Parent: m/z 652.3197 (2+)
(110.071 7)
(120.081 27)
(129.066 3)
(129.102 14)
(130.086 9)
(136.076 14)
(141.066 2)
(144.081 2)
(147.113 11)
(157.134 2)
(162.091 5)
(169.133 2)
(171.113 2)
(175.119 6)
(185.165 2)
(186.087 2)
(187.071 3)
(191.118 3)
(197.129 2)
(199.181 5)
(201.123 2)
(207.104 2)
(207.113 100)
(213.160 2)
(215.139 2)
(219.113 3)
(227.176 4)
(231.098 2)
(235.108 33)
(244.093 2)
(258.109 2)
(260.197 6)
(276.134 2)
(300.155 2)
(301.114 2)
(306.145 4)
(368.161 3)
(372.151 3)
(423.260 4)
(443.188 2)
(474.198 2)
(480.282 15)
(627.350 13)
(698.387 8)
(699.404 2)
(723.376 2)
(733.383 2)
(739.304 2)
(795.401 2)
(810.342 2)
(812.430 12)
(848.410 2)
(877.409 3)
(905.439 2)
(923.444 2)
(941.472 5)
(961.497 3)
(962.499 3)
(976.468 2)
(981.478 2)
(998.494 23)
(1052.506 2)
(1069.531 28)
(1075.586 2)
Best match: SFAGENAFGYLK 99%
Modifications: none; Formula: C61H86N14O18; Cleavages seen: 10 of 11; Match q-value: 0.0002; Observed mass: 1302.625 Da; Termini: one end was not made by the enzyme
Ions assigned: Imm-F = 120.08, internal AG = 129.07, y1-H2O+ = 129.10, y1-NH3+ = 130.09, Imm-Y = 136.08, y1+ = 147.11, internal NA = 186.09, internal GE = 187.07, internal FA-CO = 191.12, a2+ = 207.11, internal FA = 219.11, b2+ = 235.11, internal EN = 244.09, internal AGE = 258.11, y2+ = 260.20, internal FAG = 276.13, internal GEN = 301.11, b3+ = 306.15, internal FGY = 368.16, internal AGEN = 372.15, y3+ = 423.26, b5-H2O+ = 474.20, y4+ = 480.28, y5+ = 627.35, y6+ = 698.39, y7-NH3+ = 795.40, y7+ = 812.43, y8+ = 941.47, y9+ = 998.49, y10-NH3+ = 1052.51, y10+ = 1069.53

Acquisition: Proteins were proteolysed with trypsin. The mass spectrometer used was Orbitrap Exploris 480, with HCD as the fragmentation method.